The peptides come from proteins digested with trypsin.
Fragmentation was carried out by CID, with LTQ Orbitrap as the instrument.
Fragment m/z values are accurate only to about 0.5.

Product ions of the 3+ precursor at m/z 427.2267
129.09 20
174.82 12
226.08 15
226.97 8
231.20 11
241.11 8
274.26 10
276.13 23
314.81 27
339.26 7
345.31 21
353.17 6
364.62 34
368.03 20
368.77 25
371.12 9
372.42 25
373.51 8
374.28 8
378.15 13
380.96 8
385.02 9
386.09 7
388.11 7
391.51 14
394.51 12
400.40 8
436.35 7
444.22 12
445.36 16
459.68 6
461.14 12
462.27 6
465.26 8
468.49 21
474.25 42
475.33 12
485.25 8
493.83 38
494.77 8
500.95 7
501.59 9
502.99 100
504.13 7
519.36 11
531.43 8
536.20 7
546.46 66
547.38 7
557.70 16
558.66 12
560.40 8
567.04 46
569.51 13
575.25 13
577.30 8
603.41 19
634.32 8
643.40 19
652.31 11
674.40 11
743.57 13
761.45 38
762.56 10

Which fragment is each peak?
- y2+, 274.26
- y3+, 345.31
- y4+, 474.25
- y5+, 603.41
- y6+, 674.40
- y7+, 761.45
- y8++, 445.36
- y9++, 502.99
- y10++, 567.04
- b2+, 276.13
- b4+, 519.36
- b6++, 339.26
- b8++, 468.49
- y8-H2O++, 436.35
- y9-H2O++, 493.83
- b3-NH3+, 374.28
- y4+ isotope, 475.33
- y7+ isotope, 762.56

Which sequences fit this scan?
FKDKSAEEAVR
Reliability: 0.99

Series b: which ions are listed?
b2, b4, b6 and b8.

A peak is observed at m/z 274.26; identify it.
The peak at m/z 274.26 is the ion y2+, which here means the last 2 residues (VR), charge 1+.

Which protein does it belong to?
Tubulin polymerization-promoting protein (TPPP, Q27957), residues 127 to 137.

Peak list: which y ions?
y2, y3, y4, y5, y6, y7, y8, y9 and y10.